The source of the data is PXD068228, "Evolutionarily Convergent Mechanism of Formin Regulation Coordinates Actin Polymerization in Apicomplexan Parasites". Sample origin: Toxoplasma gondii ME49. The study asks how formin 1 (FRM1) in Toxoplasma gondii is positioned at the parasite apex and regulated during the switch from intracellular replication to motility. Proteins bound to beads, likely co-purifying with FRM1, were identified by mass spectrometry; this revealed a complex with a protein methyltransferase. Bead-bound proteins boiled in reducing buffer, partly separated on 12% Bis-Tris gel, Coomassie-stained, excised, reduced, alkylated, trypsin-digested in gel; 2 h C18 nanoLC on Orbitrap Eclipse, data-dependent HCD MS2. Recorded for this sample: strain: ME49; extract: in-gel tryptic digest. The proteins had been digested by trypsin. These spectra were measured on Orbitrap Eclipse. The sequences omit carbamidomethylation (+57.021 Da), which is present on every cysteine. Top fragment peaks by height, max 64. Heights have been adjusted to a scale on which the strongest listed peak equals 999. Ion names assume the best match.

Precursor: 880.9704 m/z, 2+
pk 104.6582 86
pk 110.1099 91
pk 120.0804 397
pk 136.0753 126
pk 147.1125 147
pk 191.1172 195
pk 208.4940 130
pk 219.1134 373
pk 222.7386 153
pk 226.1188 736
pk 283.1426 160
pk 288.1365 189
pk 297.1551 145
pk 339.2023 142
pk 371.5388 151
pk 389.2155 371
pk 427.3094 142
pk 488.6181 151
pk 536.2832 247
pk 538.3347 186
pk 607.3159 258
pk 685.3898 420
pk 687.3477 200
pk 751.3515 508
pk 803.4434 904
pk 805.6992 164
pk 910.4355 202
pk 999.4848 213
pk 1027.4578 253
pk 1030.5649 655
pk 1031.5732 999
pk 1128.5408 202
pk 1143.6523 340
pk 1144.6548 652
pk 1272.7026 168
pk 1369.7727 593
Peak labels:
m/z 147.11: y1 +K
m/z 389.22: y4 +GNA
m/z 536.28: y5 +F
m/z 607.32: y6 +A
m/z 803.44: y8 +PV
m/z 1030.56: y11 +GGL
m/z 1143.65: y12 +L
m/z 219.11: b2 +FA
m/z 288.14: b3-H2O
m/z 191.12: a2
m/z 339.20: int PQL
m/z 120.08: immonium F
Best match: FASSPQLGGLPVAFGNAK
P(correct): 90%
Other contenders: none found
PTMs: none
Elemental formula: C81H125N21O23
Precursor mass error: +0.3 ppm
Matched intensity: 38%
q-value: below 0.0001
Protein match: Digestive organ expansion factor-like protein (TGME49_270960, S8EYG2)
Location: 535-552
Taxon: Toxoplasma gondii
Residues the ladder does not order: F1-A2, S3-Q6, G8-L10, P11-V12, G15-A17